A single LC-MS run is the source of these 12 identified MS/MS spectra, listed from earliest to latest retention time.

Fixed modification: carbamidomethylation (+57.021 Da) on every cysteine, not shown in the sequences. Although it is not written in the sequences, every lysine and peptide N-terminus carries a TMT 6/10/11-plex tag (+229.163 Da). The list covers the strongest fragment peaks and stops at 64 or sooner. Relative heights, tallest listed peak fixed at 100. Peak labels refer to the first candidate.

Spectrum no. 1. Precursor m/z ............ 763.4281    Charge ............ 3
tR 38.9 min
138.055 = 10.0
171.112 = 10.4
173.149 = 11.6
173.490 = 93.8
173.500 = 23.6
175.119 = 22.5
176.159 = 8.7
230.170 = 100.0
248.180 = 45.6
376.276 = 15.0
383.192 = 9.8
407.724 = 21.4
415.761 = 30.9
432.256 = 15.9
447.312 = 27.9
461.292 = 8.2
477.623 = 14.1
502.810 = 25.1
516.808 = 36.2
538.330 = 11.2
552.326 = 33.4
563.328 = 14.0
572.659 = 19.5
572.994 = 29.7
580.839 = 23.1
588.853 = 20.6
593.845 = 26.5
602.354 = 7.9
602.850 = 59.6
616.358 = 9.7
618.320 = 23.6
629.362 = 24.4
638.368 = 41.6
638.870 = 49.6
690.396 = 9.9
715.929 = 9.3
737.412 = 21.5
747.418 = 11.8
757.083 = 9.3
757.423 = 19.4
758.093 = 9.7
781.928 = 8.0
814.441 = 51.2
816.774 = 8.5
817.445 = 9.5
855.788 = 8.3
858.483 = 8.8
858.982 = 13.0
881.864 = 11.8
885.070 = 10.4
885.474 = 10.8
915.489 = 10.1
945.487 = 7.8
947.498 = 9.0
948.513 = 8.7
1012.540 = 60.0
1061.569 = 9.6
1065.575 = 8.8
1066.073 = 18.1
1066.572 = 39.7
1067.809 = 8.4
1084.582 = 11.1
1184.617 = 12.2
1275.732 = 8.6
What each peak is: y1 +R 175.12 | y4 +AVS 432.26 | y6 +GE 618.32 | y8 +PV 814.44 | y8++ 407.72 | y9 +T 915.49 | y10 +P 1012.54 | y12 +TA 1184.62 | b5++ 516.81 | b6++ +A 552.33 | b7++ +T 602.85 | b8 +A 1275.73 | b8++ 638.37 | b10++ +PT 737.41 | y11-H2O 1065.58 | b7-H2O++ 593.85 | b8-H2O++ 629.36 | precursor-H2O+++ 757.08 | precursor-NH3+++ 757.42 | int(PVGE) 383.19 | tag ion 230.17 | b8++ isotope 638.87 | y11-H2O isotope 1066.57
What it could be: {"TKESQATAPTPVGEAVSR selected as M+1": "confident, 99%"}
Monoisotopic mass: 2286.2585 Da; Matched intensity: 52%; Neutral mass: 2287.262 Da (M+1 peak)

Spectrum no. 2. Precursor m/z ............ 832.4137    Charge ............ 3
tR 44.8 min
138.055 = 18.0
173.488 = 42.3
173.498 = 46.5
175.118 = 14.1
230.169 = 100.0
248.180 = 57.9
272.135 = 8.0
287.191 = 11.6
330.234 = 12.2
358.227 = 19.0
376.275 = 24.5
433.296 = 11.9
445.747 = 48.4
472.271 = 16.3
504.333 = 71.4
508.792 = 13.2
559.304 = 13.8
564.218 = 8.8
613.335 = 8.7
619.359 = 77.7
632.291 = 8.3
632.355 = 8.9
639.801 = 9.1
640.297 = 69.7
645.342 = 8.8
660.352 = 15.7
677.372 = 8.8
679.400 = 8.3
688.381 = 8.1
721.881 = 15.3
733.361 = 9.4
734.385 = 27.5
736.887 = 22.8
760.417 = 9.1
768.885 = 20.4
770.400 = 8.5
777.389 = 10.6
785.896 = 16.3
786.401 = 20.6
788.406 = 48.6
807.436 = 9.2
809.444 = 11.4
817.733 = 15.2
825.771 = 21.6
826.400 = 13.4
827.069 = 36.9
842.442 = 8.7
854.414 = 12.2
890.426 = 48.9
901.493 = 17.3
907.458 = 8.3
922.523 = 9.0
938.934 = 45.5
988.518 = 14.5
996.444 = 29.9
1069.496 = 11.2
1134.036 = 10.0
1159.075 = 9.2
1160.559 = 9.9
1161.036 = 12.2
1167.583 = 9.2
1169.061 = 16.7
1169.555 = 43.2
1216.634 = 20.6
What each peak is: y1 +K 376.28 | y2 +G 433.30 | y3 +A 504.33 | y4 +D 619.36 | y5 +N(+0.98) 734.39 | y6++ +R 445.75 | y9++ +NCD 640.30 | y13++ 854.41 | y17++ 1069.50 | b1 +G 287.19 | b2 +A 358.23 | b3 +N 472.27 | b4 +S 559.30 | b5 +T 660.35 | b6 +Q 788.41 | b7 +L 901.49 | b8 +S 988.52 | b10 +ID 1216.63 | b15++ 938.93 | b16++ +D 996.44 | b6-H2O 770.40 | a2 330.23 | a5 632.36 | a6 760.42 | precursor-H2O+++ 826.40 | int(DR) 272.14 | tag ion 230.17
What it could be: {"GANSTQLSIDNCDRN(+0.98)DAGK": "confident, 99%"}
Monoisotopic mass: 2494.2124 Da; Matched intensity: 54%; Neutral mass: 2494.219 Da

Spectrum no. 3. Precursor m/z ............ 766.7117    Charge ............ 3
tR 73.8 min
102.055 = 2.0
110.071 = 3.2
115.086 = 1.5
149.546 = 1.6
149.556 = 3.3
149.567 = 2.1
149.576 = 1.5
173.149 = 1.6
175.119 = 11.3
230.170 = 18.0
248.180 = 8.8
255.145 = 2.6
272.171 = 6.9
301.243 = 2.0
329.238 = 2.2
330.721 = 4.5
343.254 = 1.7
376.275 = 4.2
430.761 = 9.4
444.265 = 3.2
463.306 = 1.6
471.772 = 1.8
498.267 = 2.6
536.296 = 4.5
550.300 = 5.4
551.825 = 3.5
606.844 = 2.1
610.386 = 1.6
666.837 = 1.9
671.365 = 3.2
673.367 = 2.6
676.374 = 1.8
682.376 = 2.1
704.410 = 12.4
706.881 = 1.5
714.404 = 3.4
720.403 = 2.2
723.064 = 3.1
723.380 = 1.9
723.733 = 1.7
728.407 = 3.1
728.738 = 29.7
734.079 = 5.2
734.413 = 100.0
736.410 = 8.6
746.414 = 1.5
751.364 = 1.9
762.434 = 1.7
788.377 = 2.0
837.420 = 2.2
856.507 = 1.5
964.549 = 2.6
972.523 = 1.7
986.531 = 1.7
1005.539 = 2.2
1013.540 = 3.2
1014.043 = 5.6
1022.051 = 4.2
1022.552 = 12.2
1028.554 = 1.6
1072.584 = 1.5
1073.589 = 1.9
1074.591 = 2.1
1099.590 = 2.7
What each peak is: y1 +R 175.12 | y2 +P 272.17 | y4 +PE 498.27 | y6 +PQ 723.38 | y8 +GG 837.42 | b5++ 471.77 | b6++ +E 536.30 | y2-NH3 255.15 | b3-NH3 610.39 | imm E 102.06 | tag ion 230.17
What it could be: {"RLQWEEMEEGGPQPEPR selected as M+1": "fairly confident, 90%"}
Monoisotopic mass: 2296.1109 Da; Matched intensity: 16%; From protein: EF-hand domain family member D1 (EFHD1, A0A8D1AMW9); Protein's organism: Sus scrofa; Neutral mass: 2297.113 Da (M+1 peak)

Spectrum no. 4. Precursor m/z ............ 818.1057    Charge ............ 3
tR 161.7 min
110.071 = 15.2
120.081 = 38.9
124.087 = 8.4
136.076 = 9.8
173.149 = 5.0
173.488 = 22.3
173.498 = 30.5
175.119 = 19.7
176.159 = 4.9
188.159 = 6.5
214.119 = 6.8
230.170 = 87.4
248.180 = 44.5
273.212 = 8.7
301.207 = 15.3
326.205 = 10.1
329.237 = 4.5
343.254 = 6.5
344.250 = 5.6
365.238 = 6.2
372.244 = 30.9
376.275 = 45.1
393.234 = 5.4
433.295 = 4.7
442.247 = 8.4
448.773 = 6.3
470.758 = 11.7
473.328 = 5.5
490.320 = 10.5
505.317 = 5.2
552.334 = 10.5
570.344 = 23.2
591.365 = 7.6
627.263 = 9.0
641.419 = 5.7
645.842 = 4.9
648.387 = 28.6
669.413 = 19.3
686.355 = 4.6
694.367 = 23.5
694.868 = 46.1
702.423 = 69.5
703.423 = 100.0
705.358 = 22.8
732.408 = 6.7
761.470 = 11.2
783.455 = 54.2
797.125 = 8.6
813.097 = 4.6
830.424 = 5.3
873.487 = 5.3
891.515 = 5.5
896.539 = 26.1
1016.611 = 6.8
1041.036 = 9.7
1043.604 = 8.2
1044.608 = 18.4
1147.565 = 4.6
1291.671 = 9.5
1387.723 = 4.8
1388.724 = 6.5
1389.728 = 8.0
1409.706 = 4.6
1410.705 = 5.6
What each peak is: y1 +K 376.28 | y2 +N 490.32 | y3 +T 591.37 | y4 +G 648.39 | y5 +L 761.47 | y11 1409.71 | y11++ 705.36 | y17++ 1041.04 | b1 +A 301.21 | b2 +A 372.24 | b4 +PT 570.34 | b5 +V 669.41 | b6 +N 783.46 | b7 +L 896.54 | b8 +F 1043.60 | y6-NH3 873.49 | b4-H2O 552.33 | a1 273.21 | a2 344.25 | a5 641.42 | imm F 120.08 | tag ion 230.17 | y11 isotope 1410.71
What it could be: {"AAPTVNLFPPSSEELGTNK + a sodium ion in place of a proton (+21.982 Da) (site open)": "fairly confident, 90%"}
Neutral mass: 2451.295 Da

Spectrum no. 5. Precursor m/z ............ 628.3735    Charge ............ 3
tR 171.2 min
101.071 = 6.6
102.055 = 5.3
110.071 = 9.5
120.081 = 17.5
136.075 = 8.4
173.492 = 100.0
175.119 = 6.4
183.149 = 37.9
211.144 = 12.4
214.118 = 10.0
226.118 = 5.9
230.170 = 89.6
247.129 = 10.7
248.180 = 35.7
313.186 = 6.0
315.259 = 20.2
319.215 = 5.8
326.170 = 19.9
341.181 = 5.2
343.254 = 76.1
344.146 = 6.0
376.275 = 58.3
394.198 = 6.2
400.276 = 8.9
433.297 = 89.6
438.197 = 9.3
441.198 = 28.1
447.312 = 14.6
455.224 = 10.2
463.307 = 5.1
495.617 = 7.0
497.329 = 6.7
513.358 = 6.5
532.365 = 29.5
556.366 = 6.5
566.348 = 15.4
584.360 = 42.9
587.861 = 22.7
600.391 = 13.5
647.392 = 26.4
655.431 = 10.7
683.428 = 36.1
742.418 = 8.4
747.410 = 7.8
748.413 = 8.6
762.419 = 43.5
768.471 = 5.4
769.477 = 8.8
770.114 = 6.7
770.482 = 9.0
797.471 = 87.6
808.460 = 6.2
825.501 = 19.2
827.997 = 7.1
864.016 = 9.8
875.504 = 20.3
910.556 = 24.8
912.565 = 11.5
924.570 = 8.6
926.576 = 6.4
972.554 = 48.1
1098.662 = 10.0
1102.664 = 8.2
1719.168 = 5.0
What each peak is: y1 +K 376.28 | y2 +G 433.30 | y3 +V 532.37 | y4 +D 647.39 | y5 +D 762.42 | y6 +L 875.50 | y7 +P 972.55 | b1 +I 343.25 | b3 +PG 497.33 | b4 +S 584.36 | b5 +V 683.43 | b6 +N 797.47 | b7 +I 910.56 | b4-H2O 566.35 | a1 315.26 | a4 556.37 | a5 655.43 | a6 769.48 | int(IP-CO) 183.15 | int(IP) 211.14 | int(VN) 214.12 | int(PLD) 326.17 | int(PGSV) 341.18 | int(LDD) 344.15 | int(PLDD) 441.20 | int(PGSVN) 455.22 | tag ion 230.17 | a6 isotope 770.48
What it could be: {"IPGSVNIPLDDVGK selected as M+1": "confident, 99%"}
Monoisotopic mass: 1881.0977 Da; Matched intensity: 67%; From protein: Sulfurtransferase (TSTD3, A0A4X1VIK4); Protein's organism: Sus scrofa; Neutral mass: 1882.099 Da (M+1 peak)

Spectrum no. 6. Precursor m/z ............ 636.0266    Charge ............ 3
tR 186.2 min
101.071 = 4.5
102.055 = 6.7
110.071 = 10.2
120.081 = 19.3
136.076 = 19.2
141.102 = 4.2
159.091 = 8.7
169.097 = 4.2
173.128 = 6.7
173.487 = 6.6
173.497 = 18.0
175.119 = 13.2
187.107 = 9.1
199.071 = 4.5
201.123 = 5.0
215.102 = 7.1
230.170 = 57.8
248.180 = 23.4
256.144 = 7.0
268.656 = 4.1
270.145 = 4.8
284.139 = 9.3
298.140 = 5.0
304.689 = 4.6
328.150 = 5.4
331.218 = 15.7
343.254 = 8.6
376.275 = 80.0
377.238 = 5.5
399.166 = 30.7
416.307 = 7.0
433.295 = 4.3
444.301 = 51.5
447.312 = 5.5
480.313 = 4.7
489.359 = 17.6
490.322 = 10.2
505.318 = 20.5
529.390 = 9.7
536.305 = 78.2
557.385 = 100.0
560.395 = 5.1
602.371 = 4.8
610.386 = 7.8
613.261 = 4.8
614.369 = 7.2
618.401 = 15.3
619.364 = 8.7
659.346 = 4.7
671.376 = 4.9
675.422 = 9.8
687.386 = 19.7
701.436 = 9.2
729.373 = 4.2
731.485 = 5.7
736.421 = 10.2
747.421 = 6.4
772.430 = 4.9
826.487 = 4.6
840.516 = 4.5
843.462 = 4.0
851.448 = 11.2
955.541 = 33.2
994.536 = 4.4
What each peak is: y1 +K 376.28 | y2 +C 536.31 | y2++ 268.66 | y4 +TV 736.42 | y5 +D 851.45 | b1 +T 331.22 | b2 +I 444.30 | b3 +I 557.39 | b5 +PW 840.52 | b6 +D 955.54 | a2 416.31 | a3 529.39 | int(TV-CO) 173.13 | int(DV-CO) 187.11 | int(TV) 201.12 | int(DV) 215.10 | int(PW-CO) 256.14 | int(PW) 284.14 | int(PWD) 399.17 | int(PWDVD) 613.26 | imm W 159.09 | tag ion 230.17
What it could be: {"TIIPWDVDTVCK selected as M+1": "confident, 99%"}
Monoisotopic mass: 1904.0483 Da; Matched intensity: 60%; Neutral mass: 1905.058 Da (M+1 peak)

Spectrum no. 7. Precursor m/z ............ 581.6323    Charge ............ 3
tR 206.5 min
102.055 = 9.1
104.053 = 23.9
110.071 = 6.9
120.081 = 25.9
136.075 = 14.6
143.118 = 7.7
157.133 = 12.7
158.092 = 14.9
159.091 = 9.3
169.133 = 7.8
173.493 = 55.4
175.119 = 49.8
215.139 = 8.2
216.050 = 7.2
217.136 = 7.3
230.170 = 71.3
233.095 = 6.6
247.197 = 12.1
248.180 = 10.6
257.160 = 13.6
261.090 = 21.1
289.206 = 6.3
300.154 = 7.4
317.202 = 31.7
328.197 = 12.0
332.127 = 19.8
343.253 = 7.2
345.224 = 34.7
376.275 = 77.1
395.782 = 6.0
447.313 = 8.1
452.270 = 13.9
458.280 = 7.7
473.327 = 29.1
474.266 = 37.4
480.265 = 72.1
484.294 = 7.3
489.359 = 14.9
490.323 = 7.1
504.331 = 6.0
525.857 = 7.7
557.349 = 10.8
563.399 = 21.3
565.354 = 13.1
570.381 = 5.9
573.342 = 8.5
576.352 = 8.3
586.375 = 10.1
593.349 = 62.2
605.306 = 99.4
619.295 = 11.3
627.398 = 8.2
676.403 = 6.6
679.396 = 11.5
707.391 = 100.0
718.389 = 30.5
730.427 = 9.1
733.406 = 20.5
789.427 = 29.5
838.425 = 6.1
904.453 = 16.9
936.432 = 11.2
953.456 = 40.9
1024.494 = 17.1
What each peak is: y1 +R 175.12 | y3 +AV 345.22 | y4 +E 474.27 | y5 +M 605.31 | y6 +I 718.39 | y7 +A 789.43 | y8 +D 904.45 | b1 +S 317.20 | b2 +Y 480.27 | b3 +L 593.35 | b4 +N 707.39 | b5 +M 838.43 | b6 +D 953.46 | b7 +A 1024.49 | y1-NH3 158.09 | y2-NH3 257.16 | y3-NH3 328.20 | b6-NH3 936.43 | a1 289.21 | a2 452.27 | a3 565.35 | a4 679.40 | int(ME-CO) 233.10 | int(ME) 261.09 | int(DAI) 300.15 | int(MEA) 332.13 | imm E 102.06 | imm M 104.05 | imm Y 136.08 | tag ion 230.17
What it could be: {"SYLNMDAIMEAVR selected as M+1": "confident, 99%"}
Monoisotopic mass: 1740.8742 Da; Matched intensity: 66%; Neutral mass: 1741.875 Da (M+1 peak)

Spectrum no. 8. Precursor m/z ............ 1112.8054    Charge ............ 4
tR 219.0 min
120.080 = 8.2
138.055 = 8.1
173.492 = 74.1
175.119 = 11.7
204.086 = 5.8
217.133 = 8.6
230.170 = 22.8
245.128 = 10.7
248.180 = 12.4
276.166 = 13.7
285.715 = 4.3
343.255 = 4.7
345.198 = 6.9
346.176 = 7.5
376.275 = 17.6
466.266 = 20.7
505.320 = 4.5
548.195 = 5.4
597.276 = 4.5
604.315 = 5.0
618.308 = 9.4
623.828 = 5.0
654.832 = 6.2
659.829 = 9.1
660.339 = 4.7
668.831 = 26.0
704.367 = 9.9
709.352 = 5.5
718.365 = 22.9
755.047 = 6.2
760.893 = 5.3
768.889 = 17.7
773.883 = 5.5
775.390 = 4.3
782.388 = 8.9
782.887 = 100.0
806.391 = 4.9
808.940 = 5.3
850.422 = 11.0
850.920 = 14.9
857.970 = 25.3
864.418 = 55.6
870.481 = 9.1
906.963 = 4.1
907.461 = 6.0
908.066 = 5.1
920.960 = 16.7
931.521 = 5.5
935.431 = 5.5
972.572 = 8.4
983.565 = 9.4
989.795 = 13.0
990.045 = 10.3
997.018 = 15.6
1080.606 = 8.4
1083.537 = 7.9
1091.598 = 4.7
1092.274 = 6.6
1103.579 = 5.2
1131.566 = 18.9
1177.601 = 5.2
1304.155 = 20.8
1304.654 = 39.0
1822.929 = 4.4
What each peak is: y1 +R 175.12 | y6 660.34 | y8 +PI 870.48 | y16++ 857.97 | y18++ +YD 997.02 | y21++ +PGD 1131.57 | y24++ +PFT 1304.16 | y25+++ +I 907.46 | b1 +D 345.20 | b4 +NKD 931.52 | b4++ 466.27 | b7++ +GSC 618.31 | b8++ +T 668.83 | b9++ +V 718.37 | b10++ +E 782.89 | b11++ +Y 864.42 | b12++ +I 920.96 | y4-NH3++ 245.13 | b8-H2O++ 659.83 | b10-H2O++ 773.88 | int(PFT) 346.18 | int(PGDYD) 548.20 | imm F 120.08 | tag ion 230.17 | y24++ isotope 1304.65
What it could be: {"DNKDGSCTVEYIPFTPGDYDVNITFGGRPIPGSPFR selected as M+1": "fairly confident, 90%"}
Monoisotopic mass: 4446.1996 Da; Matched intensity: 57%; Neutral mass: 4447.192 Da (M+1 peak)

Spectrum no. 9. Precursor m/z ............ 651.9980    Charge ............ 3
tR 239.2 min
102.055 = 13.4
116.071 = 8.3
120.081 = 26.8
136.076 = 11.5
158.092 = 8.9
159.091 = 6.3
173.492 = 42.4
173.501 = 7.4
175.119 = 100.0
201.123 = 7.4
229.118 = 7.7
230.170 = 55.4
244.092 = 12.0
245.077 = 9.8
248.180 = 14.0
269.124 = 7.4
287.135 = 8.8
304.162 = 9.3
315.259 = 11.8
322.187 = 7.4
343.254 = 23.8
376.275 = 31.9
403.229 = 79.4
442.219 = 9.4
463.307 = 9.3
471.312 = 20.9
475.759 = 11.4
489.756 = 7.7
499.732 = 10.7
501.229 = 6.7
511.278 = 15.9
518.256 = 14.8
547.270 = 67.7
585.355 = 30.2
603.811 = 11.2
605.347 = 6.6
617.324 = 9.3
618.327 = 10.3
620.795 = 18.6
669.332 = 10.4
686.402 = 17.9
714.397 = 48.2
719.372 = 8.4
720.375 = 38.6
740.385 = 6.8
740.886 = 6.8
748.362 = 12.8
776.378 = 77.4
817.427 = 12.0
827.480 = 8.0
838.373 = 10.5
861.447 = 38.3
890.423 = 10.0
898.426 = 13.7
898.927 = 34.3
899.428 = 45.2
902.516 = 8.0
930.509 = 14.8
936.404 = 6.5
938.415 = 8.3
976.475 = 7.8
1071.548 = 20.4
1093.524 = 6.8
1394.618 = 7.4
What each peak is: y1 +R 175.12 | y2 +E 304.16 | y3 +V 403.23 | y4 +D 518.26 | y5 +V 617.32 | y6 +M 748.36 | y7 +L 861.45 | y8++ +D(+21.98) 499.73 | y10++ +IE 620.80 | b1 +L 343.25 | b2 +Q 471.31 | b3 +N 585.36 | b4 +E 714.40 | b5 +I 827.48 | b7 +ED(+21.98) 1093.52 | y1-NH3 158.09 | y2-NH3 287.14 | y4-NH3 501.23 | a1 315.26 | a4 686.40 | imm E 102.06 | tag ion 230.17
What it could be: {"LQNEIEDLMVDVER with a sodium ion in place of a proton (+21.982 Da) (unlocalised)": "fairly confident, 90%"}
Neutral mass: 1952.972 Da

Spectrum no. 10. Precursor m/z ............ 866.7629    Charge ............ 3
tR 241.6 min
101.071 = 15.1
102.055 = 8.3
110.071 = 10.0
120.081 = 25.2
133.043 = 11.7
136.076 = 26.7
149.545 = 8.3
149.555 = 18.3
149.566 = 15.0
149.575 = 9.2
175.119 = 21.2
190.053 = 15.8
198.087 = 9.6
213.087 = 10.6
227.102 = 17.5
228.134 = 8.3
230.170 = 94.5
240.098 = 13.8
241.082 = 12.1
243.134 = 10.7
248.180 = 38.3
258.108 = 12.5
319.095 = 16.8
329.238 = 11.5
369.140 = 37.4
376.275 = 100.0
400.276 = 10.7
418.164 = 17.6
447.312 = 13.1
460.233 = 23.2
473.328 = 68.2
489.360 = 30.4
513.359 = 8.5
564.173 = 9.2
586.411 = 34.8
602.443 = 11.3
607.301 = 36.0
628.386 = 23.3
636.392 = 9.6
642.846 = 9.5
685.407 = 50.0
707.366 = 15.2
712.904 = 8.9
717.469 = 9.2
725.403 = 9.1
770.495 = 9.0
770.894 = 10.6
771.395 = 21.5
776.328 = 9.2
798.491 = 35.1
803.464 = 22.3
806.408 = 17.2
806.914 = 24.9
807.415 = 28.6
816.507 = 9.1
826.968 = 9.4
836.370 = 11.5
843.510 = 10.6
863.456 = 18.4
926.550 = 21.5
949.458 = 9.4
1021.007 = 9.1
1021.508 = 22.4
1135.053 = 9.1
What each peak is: y1 +R 175.12 | y4 +PMG 460.23 | y5 +F 607.30 | y7 +ND 836.37 | y8 +I 949.46 | b1 +V 329.24 | b2 +A 400.28 | b3 +L 513.36 | b4 +D 628.39 | b5 +G 685.41 | b6 +I 798.49 | b7 +Q 926.55 | a6 770.50 | int(LGG) 228.13 | imm Q 101.07 | imm F 120.08 | imm C(cam) 133.04 | imm Y 136.08 | tag ion 230.17
What it could be: {"VALDGIQCLGGN(+0.98)GYINDFPMGR selected as M+1": "fairly confident, 85%", "something else": "doubtful, 15%"}
Monoisotopic mass: 2596.2617 Da; Matched intensity: 35%; Neutral mass: 2597.267 Da (M+1 peak)

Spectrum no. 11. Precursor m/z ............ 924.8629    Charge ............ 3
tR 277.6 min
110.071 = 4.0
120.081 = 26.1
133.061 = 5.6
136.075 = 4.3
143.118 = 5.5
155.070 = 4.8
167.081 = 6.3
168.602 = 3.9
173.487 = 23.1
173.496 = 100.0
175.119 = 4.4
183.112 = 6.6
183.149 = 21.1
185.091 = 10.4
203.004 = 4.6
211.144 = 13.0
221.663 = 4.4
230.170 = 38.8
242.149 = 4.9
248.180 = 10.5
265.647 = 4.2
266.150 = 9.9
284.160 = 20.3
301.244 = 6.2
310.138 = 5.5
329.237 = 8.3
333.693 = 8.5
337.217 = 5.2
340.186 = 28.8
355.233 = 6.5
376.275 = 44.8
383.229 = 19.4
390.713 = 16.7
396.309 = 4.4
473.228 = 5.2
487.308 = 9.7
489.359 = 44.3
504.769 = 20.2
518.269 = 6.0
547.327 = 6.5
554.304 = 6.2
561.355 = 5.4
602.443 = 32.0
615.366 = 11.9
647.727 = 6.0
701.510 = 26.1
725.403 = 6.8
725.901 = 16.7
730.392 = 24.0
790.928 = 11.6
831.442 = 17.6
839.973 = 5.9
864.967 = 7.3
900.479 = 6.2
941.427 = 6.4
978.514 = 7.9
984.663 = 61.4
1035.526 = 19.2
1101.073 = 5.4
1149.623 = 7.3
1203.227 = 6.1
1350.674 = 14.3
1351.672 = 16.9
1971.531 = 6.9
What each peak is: y1 +K 376.28 | y2 +I 489.36 | y3 +I 602.44 | y4 +V 701.51 | y7 +PSV 984.66 | b1 +V 329.24 | b3 +SA 487.31 | b4 +Q 615.37 | b5 +N(+0.98) 730.39 | b6 +T 831.44 | b7 +F 978.51 | b8 +G 1035.53 | b11 +ISD 1350.67 | a1 301.24 | int(VPS-H2O) 266.15 | int(VPS) 284.16 | int(PLE) 340.19 | int(VPSV) 383.23 | imm F 120.08 | tag ion 230.17 | b11 isotope 1351.67
What it could be: {"VSAQN(+0.98)TFGISDPLEVPSVVIIK": "confident, 98%"}
Monoisotopic mass: 2771.5726 Da; Matched intensity: 53%; Neutral mass: 2771.567 Da

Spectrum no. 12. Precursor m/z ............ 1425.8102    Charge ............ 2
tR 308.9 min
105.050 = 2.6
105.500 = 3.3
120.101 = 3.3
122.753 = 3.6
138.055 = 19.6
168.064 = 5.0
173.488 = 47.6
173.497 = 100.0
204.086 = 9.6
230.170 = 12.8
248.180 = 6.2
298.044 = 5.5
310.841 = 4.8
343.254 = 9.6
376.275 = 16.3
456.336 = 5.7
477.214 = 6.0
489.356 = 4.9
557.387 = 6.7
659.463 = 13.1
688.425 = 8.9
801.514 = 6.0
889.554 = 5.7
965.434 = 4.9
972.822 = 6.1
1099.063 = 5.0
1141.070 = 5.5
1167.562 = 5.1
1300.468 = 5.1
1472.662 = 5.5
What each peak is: y1 +K 376.28 | y2 +L 489.36 | y4 +GI 659.46 | b1 +I 343.25 | b2 +I 456.34 | b3 +T 557.39 | b4 +M 688.43 | b5 +L 801.51 | tag ion 230.17
What it could be: {"IITMLPTSINAIEAYSGAN(+0.98)GILK selected as M+1": "fairly confident, 85%", "IITMLPTSIN(+0.98)AIEAYSGANGILK selected as M+1": "doubtful, 5%"}
Monoisotopic mass: 2848.6026 Da; Matched intensity: 24%; From protein: 3-hydroxyisobutyrate dehydrogenase, mitochondrial (HIBADH, A0A0B8S072); Protein's organism: Sus scrofa; Neutral mass: 2849.606 Da (M+1 peak)

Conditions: The material is from Sus scrofa domesticus. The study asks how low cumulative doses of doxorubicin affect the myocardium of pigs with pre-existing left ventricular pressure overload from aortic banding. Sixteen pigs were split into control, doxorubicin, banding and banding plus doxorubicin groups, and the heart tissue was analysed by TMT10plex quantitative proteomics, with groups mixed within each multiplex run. Conditions of this sample: strain: Large White; material: myocardial tissue. Protease used: trypsin. Note that the data were acquired on Orbitrap Fusion with HCD fragmentation.